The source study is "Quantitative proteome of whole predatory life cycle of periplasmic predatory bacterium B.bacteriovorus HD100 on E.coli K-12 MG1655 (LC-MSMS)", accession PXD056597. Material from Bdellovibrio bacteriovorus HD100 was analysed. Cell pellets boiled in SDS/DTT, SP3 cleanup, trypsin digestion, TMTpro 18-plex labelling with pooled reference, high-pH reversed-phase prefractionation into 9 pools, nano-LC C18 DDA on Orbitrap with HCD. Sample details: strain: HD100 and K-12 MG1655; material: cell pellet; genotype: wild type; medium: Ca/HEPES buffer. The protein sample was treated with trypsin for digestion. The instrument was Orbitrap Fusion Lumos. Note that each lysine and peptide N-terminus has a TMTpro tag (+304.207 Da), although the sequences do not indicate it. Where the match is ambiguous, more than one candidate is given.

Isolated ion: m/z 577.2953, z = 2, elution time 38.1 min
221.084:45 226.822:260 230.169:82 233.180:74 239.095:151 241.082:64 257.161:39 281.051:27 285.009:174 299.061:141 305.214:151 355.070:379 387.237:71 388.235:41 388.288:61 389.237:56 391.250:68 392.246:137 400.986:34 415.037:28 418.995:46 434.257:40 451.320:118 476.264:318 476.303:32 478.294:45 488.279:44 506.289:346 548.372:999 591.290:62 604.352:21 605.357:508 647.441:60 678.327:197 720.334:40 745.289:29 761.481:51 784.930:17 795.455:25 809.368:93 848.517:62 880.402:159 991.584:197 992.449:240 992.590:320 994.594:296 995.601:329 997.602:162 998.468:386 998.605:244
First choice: EEDMAVR - 90%
Molecular formula: C41[13C]7H81N11[15N]2O17S
Theoretical neutral mass: 1152.5770 Da
Bond coverage: 5 of 6
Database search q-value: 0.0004
Protein: Cytochrome c domain-containing protein (Bd1159, Q6MNS8)
Position in protein: 158-164
Protein's organism: Bdellovibrio bacteriovorus
Neutral mass: 1152.576 Da
Order not shown by the fragments: V6-R7
Fragment annotation: 257.161 is y2-NH3, 305.214 is intact tag, 434.257 is b1, 476.264 is y4, 591.290 is y5, 678.327 is b3, 720.334 is y6, 809.368 is b4, 880.402 is b5